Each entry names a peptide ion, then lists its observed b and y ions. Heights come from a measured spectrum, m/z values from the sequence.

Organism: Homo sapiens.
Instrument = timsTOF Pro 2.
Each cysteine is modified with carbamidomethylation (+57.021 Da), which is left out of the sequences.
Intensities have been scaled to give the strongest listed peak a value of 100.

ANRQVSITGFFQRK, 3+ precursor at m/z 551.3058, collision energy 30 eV
```
328.677: 30 b6^2+
342.188: 22 b3
363.208: 22 y5^2+
385.219: 11 b7^2+
391.719: 27 y6^2+
431.272: 28 y3
435.743: 38 b8^2+
442.243: 20 y7^2+
464.254: 24 b9^2+
470.247: 12 b4
498.785: 27 y8^2+
537.788: 40 b10^2+
542.301: 40 y9^2+
569.315: 8 b5
578.341: 26 y4
611.322: 21 b11^2+
656.347: 83 b6
725.409: 16 y5
769.432: 32 b7
782.431: 100 y6
790.936: 14 y13^2+
870.479: 27 b8
883.478: 32 y7
927.501: 16 b9
996.562: 11 y8
1083.595: 2 y9
1182.663: 7 y10
```

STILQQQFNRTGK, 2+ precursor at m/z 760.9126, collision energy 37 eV
```
305.182: 45 y3
415.255: 45 b4
575.326: 49 y5
671.372: 52 b6
722.394: 100 y6
850.453: 50 y7
978.512: 22 y8
1060.542: 52 b9
1219.654: 46 y10
1317.691: 26 b11
```

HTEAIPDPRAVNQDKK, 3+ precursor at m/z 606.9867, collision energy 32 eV
```
439.194: 20 b4
528.301: 100 y9^2+
552.278: 29 b5
634.341: 34 y11^2+
764.357: 57 b7
772.876: 32 b14^2+
790.923: 42 y14^2+
836.924: 36 b15^2+
841.447: 21 y15^2+
1170.623: 4 y10
1267.675: 15 y11
```

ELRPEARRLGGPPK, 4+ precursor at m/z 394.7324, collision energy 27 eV
```
244.166: 64 y2
341.218: 56 y3
399.235: 68 b3
496.288: 52 b4
504.789: 50 b8^2+
561.331: 61 b9^2+
568.345: 38 y6
589.344: 58 y11^2+
589.841: 65 b10^2+
625.330: 100 b5
715.405: 53 b13^2+
```